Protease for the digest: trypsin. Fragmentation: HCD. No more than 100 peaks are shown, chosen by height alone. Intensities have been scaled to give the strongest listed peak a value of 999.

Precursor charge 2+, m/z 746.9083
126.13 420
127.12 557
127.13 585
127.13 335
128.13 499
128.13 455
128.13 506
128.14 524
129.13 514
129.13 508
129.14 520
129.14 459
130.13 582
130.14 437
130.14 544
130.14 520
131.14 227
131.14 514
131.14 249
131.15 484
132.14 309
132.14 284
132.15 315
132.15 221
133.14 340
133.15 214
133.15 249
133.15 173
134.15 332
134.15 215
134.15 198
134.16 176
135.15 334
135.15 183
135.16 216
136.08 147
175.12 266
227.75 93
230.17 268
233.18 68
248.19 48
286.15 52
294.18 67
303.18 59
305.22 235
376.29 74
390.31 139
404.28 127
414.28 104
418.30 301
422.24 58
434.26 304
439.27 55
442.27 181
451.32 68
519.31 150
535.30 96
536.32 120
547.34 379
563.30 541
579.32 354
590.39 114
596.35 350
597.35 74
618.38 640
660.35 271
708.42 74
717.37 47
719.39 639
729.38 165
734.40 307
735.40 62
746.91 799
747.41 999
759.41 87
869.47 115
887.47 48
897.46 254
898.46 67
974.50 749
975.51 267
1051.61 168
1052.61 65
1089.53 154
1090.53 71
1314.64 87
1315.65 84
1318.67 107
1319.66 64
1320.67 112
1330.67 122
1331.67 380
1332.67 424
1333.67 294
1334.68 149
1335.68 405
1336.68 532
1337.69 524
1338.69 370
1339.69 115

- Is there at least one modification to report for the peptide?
  Yes - a TMTpro tag on the N-terminus.

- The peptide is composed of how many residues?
  10 residues in total.

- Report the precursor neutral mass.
  It comes to 1491.802 Da, via (m/z − 1.00728) × 2.

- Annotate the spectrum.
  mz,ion
175.12,y1+
303.18,y2+
596.35,y5+
759.41,y6+
887.47,y7+
974.50,y8+
1089.53,y9+
404.28,b1+
519.31,b2+
734.40,b4+
897.46,b5+
286.15,y2-NH3+
579.32,y5-NH3+
717.37,b4-NH3+
376.29,a1+
869.47,a5+
746.91,precursor++
294.18,PPV internal
422.24,PPVQ internal
136.08,imm Y
305.22,whole tag
126.13,reporter ion
127.12,reporter ion
127.13,reporter ion
127.13,reporter ion
128.13,reporter ion
128.13,reporter ion
128.13,reporter ion
128.14,reporter ion
129.13,reporter ion
129.13,reporter ion
129.14,reporter ion
129.14,reporter ion
130.13,reporter ion
130.14,reporter ion
130.14,reporter ion
130.14,reporter ion
131.14,reporter ion
131.14,reporter ion
131.14,reporter ion
131.15,reporter ion
132.14,reporter ion
132.14,reporter ion
132.15,reporter ion
132.15,reporter ion
133.14,reporter ion
133.15,reporter ion
133.15,reporter ion
133.15,reporter ion
134.15,reporter ion
134.15,reporter ion
134.15,reporter ion
134.16,reporter ion
135.15,reporter ion
135.15,reporter ion
135.16,reporter ion
597.35,y5+ isotope
735.40,b4+ isotope
747.41,precursor++ isotope
898.46,b5+ isotope
975.51,y8+ isotope
1090.53,y9+ isotope

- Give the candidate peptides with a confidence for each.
  [TMTpro]-VDSQYPPVQR, 0.99

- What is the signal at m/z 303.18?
  m/z 303.18 is assigned as y2+, that is, the last 2 residues (QR), charge 1+.

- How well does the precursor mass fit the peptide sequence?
  theoretical_mz=746.9076; error=+0.9 ppm.